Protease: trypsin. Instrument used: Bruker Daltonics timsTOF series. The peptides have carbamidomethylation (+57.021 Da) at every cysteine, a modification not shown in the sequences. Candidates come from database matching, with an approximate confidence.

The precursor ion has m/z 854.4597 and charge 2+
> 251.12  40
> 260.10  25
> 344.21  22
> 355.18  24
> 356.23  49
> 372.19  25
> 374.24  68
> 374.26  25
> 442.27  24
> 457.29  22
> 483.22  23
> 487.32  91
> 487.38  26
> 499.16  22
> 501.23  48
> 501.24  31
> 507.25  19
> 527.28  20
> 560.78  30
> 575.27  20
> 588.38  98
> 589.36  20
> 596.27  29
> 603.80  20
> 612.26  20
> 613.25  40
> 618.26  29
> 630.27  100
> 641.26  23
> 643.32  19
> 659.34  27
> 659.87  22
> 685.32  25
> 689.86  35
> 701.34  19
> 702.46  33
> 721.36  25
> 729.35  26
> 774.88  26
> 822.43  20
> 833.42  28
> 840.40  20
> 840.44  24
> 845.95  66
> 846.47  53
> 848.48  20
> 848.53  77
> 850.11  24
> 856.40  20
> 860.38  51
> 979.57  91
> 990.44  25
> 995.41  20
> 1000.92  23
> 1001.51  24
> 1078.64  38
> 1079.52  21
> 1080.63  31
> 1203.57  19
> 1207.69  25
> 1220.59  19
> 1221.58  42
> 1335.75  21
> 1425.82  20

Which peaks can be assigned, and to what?
m/z 374.24: y3+ +QVK
m/z 487.32: y4+ +I
m/z 588.38: y5+ +T
m/z 848.53: y7+ +FL
m/z 979.57: y8+ +M
m/z 1078.64: y9+ +V
m/z 1207.69: y10+ +E
m/z 1335.75: y11+ +Q
m/z 501.23: b5+
m/z 630.27: b6+ +E
m/z 729.35: b7+ +V
m/z 860.38: b8+ +M
m/z 1221.58: b11+ +FLT
m/z 356.23: y3-H2O+
m/z 659.87: y11-NH3++
m/z 483.22: b5-H2O+
m/z 612.26: b6-H2O+
m/z 613.25: b6-NH3+
m/z 990.44: b9-NH3+
m/z 1203.57: b11-H2O+
m/z 845.95: p-NH3++
m/z 442.27: int(TIQV)

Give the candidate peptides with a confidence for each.
SPTSQEVMFLTIQVK 0.99

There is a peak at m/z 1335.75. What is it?
The m/z 1335.75 peak is y11+, meaning the last 11 residues (QEVMFLTIQVK), charge 1+.